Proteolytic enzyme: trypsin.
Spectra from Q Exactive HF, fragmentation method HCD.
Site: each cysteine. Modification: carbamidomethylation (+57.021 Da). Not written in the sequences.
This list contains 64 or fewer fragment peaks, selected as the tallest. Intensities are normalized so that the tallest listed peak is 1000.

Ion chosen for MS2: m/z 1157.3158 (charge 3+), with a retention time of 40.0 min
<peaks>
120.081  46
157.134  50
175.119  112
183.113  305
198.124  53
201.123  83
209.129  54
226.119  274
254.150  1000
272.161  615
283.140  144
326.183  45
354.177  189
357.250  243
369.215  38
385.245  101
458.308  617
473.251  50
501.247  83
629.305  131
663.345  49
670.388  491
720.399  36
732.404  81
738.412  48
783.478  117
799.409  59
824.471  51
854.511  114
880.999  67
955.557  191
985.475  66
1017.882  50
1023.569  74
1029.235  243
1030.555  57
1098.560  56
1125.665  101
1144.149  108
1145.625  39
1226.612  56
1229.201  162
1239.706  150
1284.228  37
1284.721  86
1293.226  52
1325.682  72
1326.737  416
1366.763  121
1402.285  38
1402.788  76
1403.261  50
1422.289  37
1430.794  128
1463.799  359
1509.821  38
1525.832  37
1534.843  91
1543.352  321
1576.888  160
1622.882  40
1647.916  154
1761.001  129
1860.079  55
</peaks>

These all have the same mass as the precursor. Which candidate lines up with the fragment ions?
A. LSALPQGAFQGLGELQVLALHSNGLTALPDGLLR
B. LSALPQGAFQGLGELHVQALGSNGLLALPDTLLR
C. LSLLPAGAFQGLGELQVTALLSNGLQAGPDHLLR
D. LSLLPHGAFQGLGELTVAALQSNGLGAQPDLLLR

The answer is A.

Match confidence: 99%
Peak identities: 175.12 (y1), 458.31 (y4), 670.39 (y6), 783.48 (y7), 854.51 (y8), 955.56 (y9), 1125.67 (y11), 1239.71 (y12), 1326.74 (y13), 1463.80 (y14), 732.40 (y14^2), 1576.89 (y15), 1647.92 (y16), 824.47 (y16^2), 1761.00 (y17), 881.00 (y17^2), 1860.08 (y18), 1144.15 (y22^2), 1229.20 (y24^2), 1293.23 (y25^2), 1366.76 (y26^2), 1402.29 (y27^2), 1430.79 (y28^2), 1543.35 (y30^2), 201.12 (b2), 272.16 (b3), 385.25 (b4), 738.41 (b8), 1284.23 (y25-18^2), 1284.72 (y25-17^2), 1422.29 (y28-17^2), 1534.84 (y30-17^2), 183.11 (b2-18), 254.15 (b3-18), 720.40 (b8-18), 357.25 (a4), 198.12 (internal-PQ-28), 226.12 (internal-PQ), 283.14 (internal-PQG), 354.18 (internal-PQGA), 369.22 (internal-SALP), 501.25 (internal-PQGAF), 629.31 (internal-PQGAFQ), 120.08 (immonium F), 1402.79 (y27^2 13C)